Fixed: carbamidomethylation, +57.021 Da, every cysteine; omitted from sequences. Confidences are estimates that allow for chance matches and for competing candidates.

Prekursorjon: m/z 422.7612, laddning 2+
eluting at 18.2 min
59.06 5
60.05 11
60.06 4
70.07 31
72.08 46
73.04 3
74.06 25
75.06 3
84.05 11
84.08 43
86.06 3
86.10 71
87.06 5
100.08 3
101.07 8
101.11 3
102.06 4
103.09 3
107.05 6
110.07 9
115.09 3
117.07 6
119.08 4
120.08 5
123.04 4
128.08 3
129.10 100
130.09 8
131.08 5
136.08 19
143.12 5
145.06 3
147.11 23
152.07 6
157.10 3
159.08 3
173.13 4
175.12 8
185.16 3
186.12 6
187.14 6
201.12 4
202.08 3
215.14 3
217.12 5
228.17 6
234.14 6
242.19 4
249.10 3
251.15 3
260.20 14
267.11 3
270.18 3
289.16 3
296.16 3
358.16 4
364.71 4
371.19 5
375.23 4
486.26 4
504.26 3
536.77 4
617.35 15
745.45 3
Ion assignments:
| m/z | ion |
|---|---|
| 147.11 | y1 |
| 260.20 | y2 |
| 375.23 | y3 |
| 504.26 | y4 |
| 617.35 | y5 |
| 745.45 | y6 |
| 228.17 | b2 |
| 129.10 | y1-18 |
| 130.09 | y1-17 |
| 242.19 | y2-18 |
| 486.26 | y4-18 |
| 364.71 | y6-17^2 |
| 358.16 | int(IED) |
| 72.08 | immonium V |
| 84.05 | immonium E-18 |
| 84.08 | immonium K-17 |
| 86.10 | immonium L/I |
| 101.11 | immonium K |
| 102.06 | immonium E |
Assignment: VKIEDLK (prob. 99%)
PTMs: none | Chemical formula: C38H69N9O12 | Precursor mass error: +1.5 ppm | Cleavages seen: 6 of 6 | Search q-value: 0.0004 | Precursor neutral mass: 843.508 Da | Residues the ladder does not order: none

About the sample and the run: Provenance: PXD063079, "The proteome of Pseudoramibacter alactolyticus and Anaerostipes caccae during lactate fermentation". Species in the dataset: Anaerostipes caccae and Pseudoramibacter alactolyticus. Recorded for this sample: material: cells; time: mid-exponential phase. Enzymatic digestion was performed using trypsin. Acquisition: HCD on Q Exactive.